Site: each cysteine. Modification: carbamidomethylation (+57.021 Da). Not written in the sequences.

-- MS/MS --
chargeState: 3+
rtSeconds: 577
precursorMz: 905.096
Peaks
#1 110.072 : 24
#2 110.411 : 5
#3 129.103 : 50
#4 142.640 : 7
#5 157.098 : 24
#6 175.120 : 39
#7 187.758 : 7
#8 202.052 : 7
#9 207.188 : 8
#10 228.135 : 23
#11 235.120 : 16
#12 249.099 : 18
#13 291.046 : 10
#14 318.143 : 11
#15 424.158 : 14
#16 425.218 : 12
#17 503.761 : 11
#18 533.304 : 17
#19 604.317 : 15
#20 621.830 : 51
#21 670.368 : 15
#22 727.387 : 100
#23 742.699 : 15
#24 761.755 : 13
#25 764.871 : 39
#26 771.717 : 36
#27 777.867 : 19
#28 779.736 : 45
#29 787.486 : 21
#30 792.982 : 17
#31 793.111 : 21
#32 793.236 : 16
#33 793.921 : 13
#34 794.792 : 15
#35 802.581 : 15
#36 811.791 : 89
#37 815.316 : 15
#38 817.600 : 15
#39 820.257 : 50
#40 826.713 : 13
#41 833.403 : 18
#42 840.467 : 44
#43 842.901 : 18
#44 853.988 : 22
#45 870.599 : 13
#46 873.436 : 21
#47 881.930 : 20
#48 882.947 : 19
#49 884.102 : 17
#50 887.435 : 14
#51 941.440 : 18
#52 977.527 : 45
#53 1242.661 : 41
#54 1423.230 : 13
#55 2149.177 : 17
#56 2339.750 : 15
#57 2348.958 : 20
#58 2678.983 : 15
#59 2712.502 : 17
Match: GVAM[Oxidation]NPVEHPHGGGN[Deamidated]HQHIGHASTVR - 0.85
Modifications: oxidation on M4 and deamidation on N15; Formula: C113H173N41O36S; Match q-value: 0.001; Measured neutral mass: 2712.266 Da; Order not fixed by the main ion series: G1-V2, M4-H9, G12-N15, H16-Q17, A22-V25
Annotation: imm H 110.072, a2 129.103, b2 157.098, y1 175.120, b3 228.135, internal HP 235.120, b5-CH4SO 425.218, y5 533.304, y11++ 621.830, y6 670.368, y7 727.387, y15++ 764.871, y16++ 833.403, y8 840.467, y17++ 881.930, b9-CH4SO 887.435, y18-H2O++ 941.440, y9 977.527, y11 1242.661

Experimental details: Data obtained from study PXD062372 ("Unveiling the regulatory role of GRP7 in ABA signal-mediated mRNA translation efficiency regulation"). The sample under study is from Arabidopsis thaliana. Experimental condition: material: seedlings, 3 days old; strain: Col-0; genotype: pACTIN2::FLAG-eL18y transgenic; extract: anti-FLAG immunoprecipitate; method: in-gel digest, nanoLC-MS/MS Q Exactive. Digested with trypsin. The fragmentation method was HCD.